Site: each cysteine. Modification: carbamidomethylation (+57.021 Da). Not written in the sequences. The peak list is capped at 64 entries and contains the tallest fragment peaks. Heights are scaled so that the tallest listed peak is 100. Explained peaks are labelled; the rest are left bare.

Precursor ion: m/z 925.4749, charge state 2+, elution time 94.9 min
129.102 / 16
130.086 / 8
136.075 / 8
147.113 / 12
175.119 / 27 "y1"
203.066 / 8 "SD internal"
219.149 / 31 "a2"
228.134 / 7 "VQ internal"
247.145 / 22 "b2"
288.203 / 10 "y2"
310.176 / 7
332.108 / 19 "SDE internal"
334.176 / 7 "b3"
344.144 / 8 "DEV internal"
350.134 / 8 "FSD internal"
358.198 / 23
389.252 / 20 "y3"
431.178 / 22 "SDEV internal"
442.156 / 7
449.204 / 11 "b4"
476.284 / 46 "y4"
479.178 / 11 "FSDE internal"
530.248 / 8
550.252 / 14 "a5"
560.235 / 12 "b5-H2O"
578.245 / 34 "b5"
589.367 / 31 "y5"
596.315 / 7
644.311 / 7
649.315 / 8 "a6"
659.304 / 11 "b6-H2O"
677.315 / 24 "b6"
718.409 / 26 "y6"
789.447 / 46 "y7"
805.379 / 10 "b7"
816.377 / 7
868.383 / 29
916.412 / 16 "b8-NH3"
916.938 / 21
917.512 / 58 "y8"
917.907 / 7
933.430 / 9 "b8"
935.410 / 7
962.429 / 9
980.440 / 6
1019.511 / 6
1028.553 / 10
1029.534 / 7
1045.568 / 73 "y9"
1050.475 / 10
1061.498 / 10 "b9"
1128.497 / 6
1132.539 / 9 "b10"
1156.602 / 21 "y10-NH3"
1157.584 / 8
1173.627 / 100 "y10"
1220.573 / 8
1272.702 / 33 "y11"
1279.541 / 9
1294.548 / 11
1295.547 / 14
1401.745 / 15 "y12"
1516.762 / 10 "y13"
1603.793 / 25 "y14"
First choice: VFSDEVQQQAQ(deam)LSTIR
Reliability: near certain
Mass error: +7.3 ppm; Bonds covered: 14 of 15; Stretches of unproven order: V1-F2

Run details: Taxonomy: Homo sapiens. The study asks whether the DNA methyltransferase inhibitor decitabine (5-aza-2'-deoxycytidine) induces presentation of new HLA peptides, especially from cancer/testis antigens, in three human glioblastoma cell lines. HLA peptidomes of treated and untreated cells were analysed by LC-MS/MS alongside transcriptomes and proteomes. Conditions of this sample: material: glioblastoma cell line cells. The experiment used HCD for fragmentation.